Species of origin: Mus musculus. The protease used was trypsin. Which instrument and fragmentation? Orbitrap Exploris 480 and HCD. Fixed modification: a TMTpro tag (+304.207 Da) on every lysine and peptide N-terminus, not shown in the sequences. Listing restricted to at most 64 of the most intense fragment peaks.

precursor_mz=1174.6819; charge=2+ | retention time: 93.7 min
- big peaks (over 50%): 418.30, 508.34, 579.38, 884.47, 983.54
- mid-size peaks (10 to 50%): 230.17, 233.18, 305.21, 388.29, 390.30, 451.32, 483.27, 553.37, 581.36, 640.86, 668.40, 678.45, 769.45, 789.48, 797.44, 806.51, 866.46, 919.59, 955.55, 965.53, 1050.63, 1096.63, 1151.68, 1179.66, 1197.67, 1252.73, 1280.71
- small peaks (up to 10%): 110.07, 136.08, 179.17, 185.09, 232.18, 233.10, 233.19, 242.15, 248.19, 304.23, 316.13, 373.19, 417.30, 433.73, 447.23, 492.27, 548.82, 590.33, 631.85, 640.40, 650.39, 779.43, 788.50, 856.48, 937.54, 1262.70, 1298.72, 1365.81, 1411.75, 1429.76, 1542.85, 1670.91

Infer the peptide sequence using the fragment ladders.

Precursor at m/z 1174.6819 and 2+, hence neutral mass 2347.349 Da.

y series, C-terminal residue first, counted from water plus a proton (19.018):
y1 451.32: +432.30 = K(+304.21)
y2 508.34: +57.02 = G
y3 579.38: +71.04 = A
y4 678.45: +99.07 = V
y5 806.51: +128.06 = Q
y6 919.59: +113.08 = L/I
y7 1050.63: +131.04 = M
y8 1151.68: +101.05 = T
y9 1252.73: +101.05 = T
y10 1365.81: +113.08 = L/I
From the final y ion to the whole peptide (MH+): 982.55 = a gap of unknown composition

b ladder as read from the N-terminus, with a proton (1.007) as the base:
b1 418.30: +417.29 = L/I with the terminal +304.21
b2 581.36: +163.06 = Y
b3 668.40: +87.04 = S
b4 797.44: +129.04 = E
b5 884.47: +87.03 = S
b6 983.54: +99.07 = V
b7 1096.63: +113.09 = L/I
b8 1197.67: +101.04 = T
b9 1298.72: +101.05 = T
b10 1429.76: +131.04 = M
b11 1542.85: +113.09 = L/I
b12 1670.91: +128.06 = Q

Spectrum assigned to LYSESVLTTMLQVAGK (calc. 2347.332 Da). Note that the steps do not separate L from I.

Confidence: 0.99
Peak labels: 418.30 -> b1 | 508.34 -> y2 | 579.38 -> y3 | 884.47 -> b5 | 983.54 -> b6 | 581.36 -> b2 | 305.21 -> cleaved tag | 1096.63 -> b7 | 797.44 -> b4 | 678.45 -> y4 | 451.32 -> y1 | 390.30 -> a1 | 965.53 -> b6-H2O | 668.40 -> b3 | 806.51 -> y5 | 866.46 -> b5-H2O | 919.59 -> y6 | 955.55 -> a6 | 1280.71 -> b9-H2O | 1197.67 -> b8 | 789.48 -> y5-NH3 | 1179.66 -> b8-H2O | 769.45 -> a4 | 1252.73 -> y9 | 1050.63 -> y7 | 553.37 -> a2 | 1151.68 -> y8 | 1411.75 -> b10-H2O | 856.48 -> a5 | 1365.81 -> y10 | 779.43 -> b4-H2O | 242.15 -> internal-LQ | 640.40 -> a3 | 1542.85 -> b11 | 447.23 -> internal-LTTM | 1298.72 -> b9 | 650.39 -> b3-H2O | 1670.91 -> b12 | 1429.76 -> b10 | 373.19 -> internal-MLQ | 136.08 -> immonium Y | 233.10 -> internal-TM